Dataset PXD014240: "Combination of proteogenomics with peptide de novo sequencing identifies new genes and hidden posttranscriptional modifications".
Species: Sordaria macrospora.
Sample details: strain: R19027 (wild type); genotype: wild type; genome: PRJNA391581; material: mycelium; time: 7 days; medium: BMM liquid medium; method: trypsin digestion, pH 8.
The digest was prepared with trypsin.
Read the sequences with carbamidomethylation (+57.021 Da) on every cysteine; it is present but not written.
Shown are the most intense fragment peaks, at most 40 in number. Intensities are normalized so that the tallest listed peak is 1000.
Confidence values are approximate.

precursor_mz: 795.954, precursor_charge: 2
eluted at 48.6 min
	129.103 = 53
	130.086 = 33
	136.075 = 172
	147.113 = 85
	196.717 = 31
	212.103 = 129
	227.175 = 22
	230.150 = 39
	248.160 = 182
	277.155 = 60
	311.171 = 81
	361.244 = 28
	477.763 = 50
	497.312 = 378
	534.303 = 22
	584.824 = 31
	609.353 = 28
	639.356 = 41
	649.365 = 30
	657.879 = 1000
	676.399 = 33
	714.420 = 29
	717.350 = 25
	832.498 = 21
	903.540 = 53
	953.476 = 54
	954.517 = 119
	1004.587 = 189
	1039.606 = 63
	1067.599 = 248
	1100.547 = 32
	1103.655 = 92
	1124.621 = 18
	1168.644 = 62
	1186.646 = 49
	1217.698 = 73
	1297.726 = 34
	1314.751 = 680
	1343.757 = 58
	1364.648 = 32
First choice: YIPNVTARPFAITK [high, 99%]
Theoretical neutral mass: 1589.8930 Da
Matched intensity: 72%
Bonds covered: 11 of 13
Protein's organism: Sordaria macrospora
Precursor neutral mass: 1589.893 Da
Residues whose order the peaks leave open: P9-A11
Ions assigned:
| m/z | ion |
|---|---|
| 147.113 | y1 |
| 248.160 | y2 |
| 361.244 | y3 |
| 676.399 | y6 |
| 832.498 | y7 |
| 903.540 | y8 |
| 1004.587 | y9 |
| 1103.655 | y10 |
| 1217.698 | y11 |
| 609.353 | y11++ |
| 1314.751 | y12 |
| 657.879 | y12++ |
| 714.420 | y13++ |
| 277.155 | b2 |
| 1343.757 | b12 |
| 129.103 | y1-H2O |
| 130.086 | y1-NH3 |
| 230.150 | y2-H2O |
| 1297.726 | y12-NH3 |
| 649.365 | y12-NH3++ |
| 212.103 | int PN |
| 311.171 | int PNV |
| 639.356 | int PNVTAR |
| 136.075 | imm(Y) |